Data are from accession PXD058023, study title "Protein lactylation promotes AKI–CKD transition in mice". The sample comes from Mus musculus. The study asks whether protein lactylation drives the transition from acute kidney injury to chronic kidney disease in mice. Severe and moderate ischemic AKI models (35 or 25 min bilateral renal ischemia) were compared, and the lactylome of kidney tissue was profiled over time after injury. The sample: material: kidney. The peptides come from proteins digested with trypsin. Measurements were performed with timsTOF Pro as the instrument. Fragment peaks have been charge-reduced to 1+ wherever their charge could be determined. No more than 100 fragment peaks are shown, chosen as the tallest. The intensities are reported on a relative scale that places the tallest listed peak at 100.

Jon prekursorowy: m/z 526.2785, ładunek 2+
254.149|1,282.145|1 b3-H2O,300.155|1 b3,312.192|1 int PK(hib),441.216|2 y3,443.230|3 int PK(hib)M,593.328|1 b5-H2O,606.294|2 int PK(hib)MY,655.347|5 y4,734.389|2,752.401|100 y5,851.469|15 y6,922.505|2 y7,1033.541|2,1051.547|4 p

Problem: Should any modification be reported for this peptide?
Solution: Yes, specifically hydroxyisobutyrylation on K5.

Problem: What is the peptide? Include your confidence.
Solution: EAVPK(hib)MYK
Match confidence: 0.90
Also possible: none found